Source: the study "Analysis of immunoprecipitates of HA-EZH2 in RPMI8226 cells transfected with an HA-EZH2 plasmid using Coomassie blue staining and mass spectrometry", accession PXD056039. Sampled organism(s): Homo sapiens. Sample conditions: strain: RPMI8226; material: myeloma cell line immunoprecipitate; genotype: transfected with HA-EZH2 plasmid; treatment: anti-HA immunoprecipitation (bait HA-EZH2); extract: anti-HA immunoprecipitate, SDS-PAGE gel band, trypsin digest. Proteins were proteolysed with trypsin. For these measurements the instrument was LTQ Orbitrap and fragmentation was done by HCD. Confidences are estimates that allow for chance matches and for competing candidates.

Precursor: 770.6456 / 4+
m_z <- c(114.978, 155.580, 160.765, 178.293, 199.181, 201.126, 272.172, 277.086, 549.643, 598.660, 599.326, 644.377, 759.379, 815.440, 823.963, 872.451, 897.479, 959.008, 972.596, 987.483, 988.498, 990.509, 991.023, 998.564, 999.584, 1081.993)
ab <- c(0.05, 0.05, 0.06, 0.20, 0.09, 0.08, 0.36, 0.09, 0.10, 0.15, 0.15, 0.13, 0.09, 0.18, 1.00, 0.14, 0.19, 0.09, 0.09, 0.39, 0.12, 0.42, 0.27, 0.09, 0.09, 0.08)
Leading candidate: ILQM[Oxidation]AEGIDIGEM[Oxidation]PSYDLVLSKPSKGQK, 90%
Formula: C134H223N33O45S2
Share of listed intensity explained: 66%
Bond coverage: 8 of 27
Source protein: NF-kappa-B-repressing factor (NKRF, O15226)
Neutral mass: 3078.553 Da
Order taken from the database: I1-G7, G11-E12, P14-V19, L20-K22, P23-K28
Peaks accounted for: 199.181 (a2); 201.126 (internal LS); 277.086 (internal EM[Oxidation]); 549.643 (y15 3+); 598.660 (y16 3+); 644.377 (y6); 759.379 (b7); 815.440 (y15-NH3 2+); 823.963 (y15 2+); 872.451 (b8); 897.479 (y16 2+); 972.596 (y9); 987.483 (b9); 990.509 (y18 2+)